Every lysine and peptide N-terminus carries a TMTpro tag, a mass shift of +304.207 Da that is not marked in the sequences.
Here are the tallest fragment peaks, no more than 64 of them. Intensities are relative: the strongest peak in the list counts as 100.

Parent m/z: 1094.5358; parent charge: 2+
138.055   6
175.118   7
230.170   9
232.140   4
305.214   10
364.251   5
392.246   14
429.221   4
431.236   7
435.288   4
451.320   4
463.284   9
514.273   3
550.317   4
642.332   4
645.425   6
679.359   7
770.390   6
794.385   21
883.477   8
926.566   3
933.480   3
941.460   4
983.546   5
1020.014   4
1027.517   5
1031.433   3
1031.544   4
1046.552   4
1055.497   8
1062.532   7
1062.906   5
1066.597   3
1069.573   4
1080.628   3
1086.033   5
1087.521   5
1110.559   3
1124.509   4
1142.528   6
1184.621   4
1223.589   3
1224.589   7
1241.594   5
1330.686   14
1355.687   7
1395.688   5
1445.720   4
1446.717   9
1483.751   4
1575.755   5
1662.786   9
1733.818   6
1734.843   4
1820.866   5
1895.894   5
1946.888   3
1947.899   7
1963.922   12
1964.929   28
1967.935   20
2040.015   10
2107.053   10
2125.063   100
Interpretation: SASEDFNSVIQQM[+15.9949]AQGR (almost certain, 99%)
Molecular formula: C84[13C]7H147N25[15N]2O33S
Calculated monoisotopic mass: 2187.0551 Da
Precursor mass error: +0.9 ppm
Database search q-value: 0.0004
Source protein: InaD-like protein (Patj, Q63ZW7)
Taxon: Mus musculus
Fragment assignments: y1 = 175.12 | y2 = 232.14 | y4 = 431.24 | y9 = 1046.55 | b1 = 392.25 | b2 = 463.28 | b3 = 550.32 | b4 = 679.36 | b5 = 794.39 | b6 = 941.46 | b7 = 1055.50 | b8 = 1142.53 | b9 = 1241.59 | y5-CH4SO = 514.27 | y6-CH4SO = 642.33 | y7-CH4SO = 770.39 | y8-CH4SO = 883.48 | y10-CH4SO = 1069.57 | y12-CH4SO = 1330.69 | y13-CH4SO = 1445.72 | b8-H2O = 1124.51 | b9-H2O = 1223.59 | a1 = 364.25 | a2 = 435.29 | precursor-CH4SO++ = 1062.53 | precursor-NH3++ = 1086.03 | cleaved tag = 305.21

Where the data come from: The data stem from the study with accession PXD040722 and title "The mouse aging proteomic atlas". The sample was prepared from Mus musculus. Conditions of this sample: strain: C57BL/6J; genotype: wild type; mixed in run: ages 6, 15, 24 and 30 months. Digestion protease: trypsin. Instrument | Orbitrap Fusion Lumos.